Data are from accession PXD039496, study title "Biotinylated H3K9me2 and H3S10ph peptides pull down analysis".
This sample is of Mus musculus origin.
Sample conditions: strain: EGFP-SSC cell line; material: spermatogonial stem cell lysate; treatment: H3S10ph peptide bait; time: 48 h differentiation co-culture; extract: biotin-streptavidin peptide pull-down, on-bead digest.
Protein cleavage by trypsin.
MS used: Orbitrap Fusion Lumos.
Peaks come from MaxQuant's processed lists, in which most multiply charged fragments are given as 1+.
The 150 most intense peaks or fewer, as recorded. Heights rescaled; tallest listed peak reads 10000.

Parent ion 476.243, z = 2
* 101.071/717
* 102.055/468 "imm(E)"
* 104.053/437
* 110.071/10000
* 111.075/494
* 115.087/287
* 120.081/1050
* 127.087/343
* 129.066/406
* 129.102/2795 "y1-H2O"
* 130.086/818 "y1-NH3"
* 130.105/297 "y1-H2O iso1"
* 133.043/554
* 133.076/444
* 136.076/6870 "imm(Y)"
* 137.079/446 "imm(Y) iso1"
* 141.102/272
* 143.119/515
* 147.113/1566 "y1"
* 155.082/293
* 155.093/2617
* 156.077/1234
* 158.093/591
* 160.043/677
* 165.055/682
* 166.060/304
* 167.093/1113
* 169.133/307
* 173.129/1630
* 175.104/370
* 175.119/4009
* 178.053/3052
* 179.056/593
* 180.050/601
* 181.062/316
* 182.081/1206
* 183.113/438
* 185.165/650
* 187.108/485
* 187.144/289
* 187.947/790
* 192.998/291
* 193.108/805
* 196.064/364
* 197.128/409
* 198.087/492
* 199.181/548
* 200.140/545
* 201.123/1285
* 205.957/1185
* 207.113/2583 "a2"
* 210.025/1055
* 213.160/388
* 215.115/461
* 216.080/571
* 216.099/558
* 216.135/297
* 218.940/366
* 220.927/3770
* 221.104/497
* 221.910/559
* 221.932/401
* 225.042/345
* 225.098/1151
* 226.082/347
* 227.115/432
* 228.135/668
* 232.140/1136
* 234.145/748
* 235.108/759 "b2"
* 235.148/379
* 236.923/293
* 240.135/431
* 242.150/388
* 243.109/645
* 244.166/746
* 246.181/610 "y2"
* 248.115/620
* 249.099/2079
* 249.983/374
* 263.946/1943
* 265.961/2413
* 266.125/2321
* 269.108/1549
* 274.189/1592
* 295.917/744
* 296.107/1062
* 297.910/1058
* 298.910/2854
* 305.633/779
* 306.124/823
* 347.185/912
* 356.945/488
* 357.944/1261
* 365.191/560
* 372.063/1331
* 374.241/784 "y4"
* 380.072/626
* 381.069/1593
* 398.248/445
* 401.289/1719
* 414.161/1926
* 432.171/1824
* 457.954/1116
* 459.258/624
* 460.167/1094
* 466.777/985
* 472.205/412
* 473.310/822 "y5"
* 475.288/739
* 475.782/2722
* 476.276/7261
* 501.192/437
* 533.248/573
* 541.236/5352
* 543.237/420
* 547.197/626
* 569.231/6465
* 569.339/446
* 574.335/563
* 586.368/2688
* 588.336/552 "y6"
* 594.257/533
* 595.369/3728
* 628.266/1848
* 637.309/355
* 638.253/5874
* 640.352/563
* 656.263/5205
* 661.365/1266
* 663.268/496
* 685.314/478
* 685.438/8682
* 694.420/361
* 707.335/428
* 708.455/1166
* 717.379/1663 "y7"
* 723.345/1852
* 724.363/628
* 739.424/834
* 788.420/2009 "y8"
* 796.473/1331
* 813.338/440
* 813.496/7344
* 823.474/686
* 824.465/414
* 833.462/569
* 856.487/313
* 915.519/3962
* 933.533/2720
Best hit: YAEDVGAVK, probable
PTMs: none
Elemental formula: C42H66N10O15
Theoretical neutral mass: 950.4709 Da
Share of listed intensity explained: 11%
Source protein: Pre-mRNA-splicing factor CWC25 homolog (Cwc25, Q9DBF7)
Neutral mass: 950.471 Da